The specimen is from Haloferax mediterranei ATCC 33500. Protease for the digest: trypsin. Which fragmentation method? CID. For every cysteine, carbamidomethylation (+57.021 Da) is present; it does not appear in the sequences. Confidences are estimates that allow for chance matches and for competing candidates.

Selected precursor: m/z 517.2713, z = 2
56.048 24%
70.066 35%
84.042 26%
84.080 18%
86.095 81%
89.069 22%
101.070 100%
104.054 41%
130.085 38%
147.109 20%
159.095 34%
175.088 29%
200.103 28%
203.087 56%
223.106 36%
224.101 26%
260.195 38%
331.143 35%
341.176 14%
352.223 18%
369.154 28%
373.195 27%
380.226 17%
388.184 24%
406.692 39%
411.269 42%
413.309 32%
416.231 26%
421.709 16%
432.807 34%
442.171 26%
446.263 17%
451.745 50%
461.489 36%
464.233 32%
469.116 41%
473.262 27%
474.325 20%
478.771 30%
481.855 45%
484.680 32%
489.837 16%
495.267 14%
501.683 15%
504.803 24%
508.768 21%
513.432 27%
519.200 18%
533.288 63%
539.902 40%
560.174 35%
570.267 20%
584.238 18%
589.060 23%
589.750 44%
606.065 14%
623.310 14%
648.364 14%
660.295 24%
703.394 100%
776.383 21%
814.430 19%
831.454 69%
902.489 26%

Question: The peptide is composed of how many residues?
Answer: The peptide is 10 residues long.

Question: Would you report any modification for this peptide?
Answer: No, none to report.

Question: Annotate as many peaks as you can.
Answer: y2 (260.195); y4 (446.263); y5 (533.288); y7 (703.394); y8 (831.454); y8²⁺ (416.231); y9 (902.489); y9²⁺ (451.745); b2 (203.087); b3 (331.143); y1-NH3 (130.085); y8-NH3 (814.430); b6-H2O (570.267); a2 (175.088); Imm-K-NH3 (84.080); Imm-L/I (86.095); Imm-Q (101.070); Imm-M (104.054)

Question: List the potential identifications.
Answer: MAQGLSADIK
Est. probability: 99%